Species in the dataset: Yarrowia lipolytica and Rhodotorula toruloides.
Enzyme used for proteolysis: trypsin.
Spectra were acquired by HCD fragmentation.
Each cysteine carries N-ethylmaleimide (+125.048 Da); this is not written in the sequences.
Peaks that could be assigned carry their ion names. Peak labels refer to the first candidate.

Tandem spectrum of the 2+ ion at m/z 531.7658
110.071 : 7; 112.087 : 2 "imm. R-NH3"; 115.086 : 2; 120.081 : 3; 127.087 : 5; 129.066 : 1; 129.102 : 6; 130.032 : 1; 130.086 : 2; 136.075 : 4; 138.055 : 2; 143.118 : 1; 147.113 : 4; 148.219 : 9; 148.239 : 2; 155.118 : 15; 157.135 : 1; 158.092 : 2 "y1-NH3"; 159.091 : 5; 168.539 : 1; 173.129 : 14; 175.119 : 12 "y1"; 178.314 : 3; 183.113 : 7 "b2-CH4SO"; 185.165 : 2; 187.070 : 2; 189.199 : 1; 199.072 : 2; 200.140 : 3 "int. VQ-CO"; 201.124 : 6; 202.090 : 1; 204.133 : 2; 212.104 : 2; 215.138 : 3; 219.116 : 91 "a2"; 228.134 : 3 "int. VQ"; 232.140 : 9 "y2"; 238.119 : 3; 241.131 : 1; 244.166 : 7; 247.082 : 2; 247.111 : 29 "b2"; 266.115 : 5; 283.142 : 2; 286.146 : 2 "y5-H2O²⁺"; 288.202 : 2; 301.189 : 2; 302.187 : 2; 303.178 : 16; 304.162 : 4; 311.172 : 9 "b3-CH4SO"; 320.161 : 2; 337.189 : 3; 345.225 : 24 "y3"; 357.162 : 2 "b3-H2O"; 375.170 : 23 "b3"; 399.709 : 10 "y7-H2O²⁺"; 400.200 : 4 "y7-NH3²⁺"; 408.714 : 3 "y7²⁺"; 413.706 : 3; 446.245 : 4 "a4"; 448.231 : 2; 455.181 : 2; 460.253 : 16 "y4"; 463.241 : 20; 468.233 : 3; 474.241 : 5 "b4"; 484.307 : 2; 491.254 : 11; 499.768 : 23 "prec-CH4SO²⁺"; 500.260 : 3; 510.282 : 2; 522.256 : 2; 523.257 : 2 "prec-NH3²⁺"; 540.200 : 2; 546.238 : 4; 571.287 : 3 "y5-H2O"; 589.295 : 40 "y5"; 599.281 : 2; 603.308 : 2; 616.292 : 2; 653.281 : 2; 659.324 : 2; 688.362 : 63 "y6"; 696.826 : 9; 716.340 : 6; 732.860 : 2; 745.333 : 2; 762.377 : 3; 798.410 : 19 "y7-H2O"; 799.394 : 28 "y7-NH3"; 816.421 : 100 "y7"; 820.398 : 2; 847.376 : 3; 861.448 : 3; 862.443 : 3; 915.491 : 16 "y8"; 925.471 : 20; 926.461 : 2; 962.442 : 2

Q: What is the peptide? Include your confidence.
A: M[+15.9949]VQVEDLGR
Conf.: secure, 99%

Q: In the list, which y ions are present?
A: y1, y2, y3, y4, y5, y6, y7 and y8.

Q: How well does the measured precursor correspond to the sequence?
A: Error in ppm: -0.5 (calculated m/z 531.7660).